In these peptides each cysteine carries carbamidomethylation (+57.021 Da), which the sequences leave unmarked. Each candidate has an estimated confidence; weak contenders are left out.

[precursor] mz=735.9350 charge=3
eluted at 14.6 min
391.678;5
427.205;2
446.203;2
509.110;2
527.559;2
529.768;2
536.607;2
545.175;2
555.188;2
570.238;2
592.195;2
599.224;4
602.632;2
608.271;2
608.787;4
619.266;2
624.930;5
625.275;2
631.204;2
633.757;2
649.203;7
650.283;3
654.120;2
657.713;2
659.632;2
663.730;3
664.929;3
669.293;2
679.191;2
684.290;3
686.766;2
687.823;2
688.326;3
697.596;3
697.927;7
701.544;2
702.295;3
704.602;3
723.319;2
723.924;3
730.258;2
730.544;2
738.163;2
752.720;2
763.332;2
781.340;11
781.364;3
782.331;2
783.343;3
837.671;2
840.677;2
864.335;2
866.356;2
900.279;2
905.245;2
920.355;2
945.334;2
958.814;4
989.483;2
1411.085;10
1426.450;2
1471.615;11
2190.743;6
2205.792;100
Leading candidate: DGSSNHVY[+79.9663]NY[+79.9663]QPCDHPR - 45%; alternatively DGSS[+79.9663]NHVYNY[+79.9663]QPCDHPR - 5%
Neutral mass: 2204.783 Da
Annotated peaks, assuming the first:
* 446.203 = y7-H2O 2+
* 649.203 = b10 2+
* 684.290 = y5
* 697.596 = y16 3+
* 730.258 = precursor-NH3 3+
* 763.332 = y6-H2O
* 781.340 = y6
* 958.814 = b15-H2O 2+
* 2205.792 = precursor

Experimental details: The sample was sourced from Homo sapiens. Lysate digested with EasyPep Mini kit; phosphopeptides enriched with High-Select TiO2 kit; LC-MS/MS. Recorded for this sample: strain: HEK293T; material: cell lysate; extract: TiO2 phosphopeptide enrichment. The digesting enzyme was trypsin.